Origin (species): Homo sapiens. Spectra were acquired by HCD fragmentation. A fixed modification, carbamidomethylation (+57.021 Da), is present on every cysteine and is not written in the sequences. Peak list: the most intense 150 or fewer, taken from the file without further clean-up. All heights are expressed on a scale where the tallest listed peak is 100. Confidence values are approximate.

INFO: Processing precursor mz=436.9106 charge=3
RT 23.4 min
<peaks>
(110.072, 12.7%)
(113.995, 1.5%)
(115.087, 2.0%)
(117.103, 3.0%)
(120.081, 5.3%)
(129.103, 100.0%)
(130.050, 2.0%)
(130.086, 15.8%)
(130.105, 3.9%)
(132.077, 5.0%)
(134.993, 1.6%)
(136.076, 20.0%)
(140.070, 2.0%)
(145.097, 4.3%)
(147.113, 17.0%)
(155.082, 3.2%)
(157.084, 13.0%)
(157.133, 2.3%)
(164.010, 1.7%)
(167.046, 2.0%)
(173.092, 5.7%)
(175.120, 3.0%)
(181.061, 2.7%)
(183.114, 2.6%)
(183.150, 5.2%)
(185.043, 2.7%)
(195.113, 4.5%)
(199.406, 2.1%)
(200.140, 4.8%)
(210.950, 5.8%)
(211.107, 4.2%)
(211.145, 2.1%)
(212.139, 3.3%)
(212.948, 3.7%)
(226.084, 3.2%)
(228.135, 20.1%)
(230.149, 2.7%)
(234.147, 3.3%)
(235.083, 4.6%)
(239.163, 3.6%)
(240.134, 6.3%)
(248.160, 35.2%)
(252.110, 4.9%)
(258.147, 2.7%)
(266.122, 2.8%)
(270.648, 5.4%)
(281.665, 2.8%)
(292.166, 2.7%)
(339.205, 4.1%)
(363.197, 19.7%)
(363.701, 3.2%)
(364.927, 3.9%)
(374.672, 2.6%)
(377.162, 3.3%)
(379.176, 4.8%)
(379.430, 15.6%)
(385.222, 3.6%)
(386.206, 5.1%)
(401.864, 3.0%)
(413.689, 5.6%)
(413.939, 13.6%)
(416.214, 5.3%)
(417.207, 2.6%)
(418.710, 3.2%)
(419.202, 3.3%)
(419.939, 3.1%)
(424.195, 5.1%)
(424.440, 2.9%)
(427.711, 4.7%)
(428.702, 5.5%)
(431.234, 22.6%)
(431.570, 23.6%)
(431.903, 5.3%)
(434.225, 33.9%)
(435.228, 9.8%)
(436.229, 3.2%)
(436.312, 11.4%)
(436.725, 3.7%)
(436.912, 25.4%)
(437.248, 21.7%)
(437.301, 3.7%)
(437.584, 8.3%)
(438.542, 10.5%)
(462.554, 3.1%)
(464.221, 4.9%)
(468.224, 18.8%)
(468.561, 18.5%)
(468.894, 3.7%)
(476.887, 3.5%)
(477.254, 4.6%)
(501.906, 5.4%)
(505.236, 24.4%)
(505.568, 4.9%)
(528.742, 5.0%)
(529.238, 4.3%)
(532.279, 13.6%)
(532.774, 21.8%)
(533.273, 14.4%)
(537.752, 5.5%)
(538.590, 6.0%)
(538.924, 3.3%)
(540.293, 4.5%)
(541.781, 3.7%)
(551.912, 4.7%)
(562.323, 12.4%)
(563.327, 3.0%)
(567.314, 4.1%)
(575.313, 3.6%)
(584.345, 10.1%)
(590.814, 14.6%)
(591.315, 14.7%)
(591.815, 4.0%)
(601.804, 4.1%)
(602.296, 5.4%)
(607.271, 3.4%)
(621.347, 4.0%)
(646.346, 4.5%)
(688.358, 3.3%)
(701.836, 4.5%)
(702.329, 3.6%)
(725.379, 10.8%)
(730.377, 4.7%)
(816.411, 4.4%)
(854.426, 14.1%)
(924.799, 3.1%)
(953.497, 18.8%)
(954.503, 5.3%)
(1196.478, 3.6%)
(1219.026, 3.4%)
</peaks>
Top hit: KVQVEYKGETK - 99%
PTMs: none | Elemental formula: C58H97N15O19 | Calculated mass: 1307.7085 Da | Backbone bonds with an ion: 8 of 10 | Measured neutral mass: 1307.710 Da
Peak labels:
mz,ion
129.10,y1-H2O
130.09,y1-NH3
130.11,y1-H2O M+1
136.08,immonium Y
147.11,y1
211.15,b2-NH3
230.15,y2-H2O
248.16,y2
281.67,y5++
339.21,b3-NH3
363.20,y6++
363.70,y6++ M+1
416.21,y4-H2O
418.71,y7-H2O++
419.20,y7-NH3++
427.71,y7++
431.23,precursor-NH3+++
431.57,precursor-NH3+++ M+1
431.90,precursor-NH3+++ M+2
434.23,y4
435.23,y4 M+1
436.23,y4 M+2
436.91,precursor+++
437.25,precursor+++ M+1
437.58,precursor+++ M+2
477.25,y8++
532.28,y9-H2O++
532.77,y9-NH3++
533.27,y9-NH3++ M+1
562.32,y5
563.33,y5 M+1
567.31,b5-NH3
584.35,b5
590.81,y10++
591.32,y10++ M+1
591.82,y10++ M+2
725.38,y6
730.38,b6-NH3
854.43,y7
953.50,y8
954.50,y8 M+1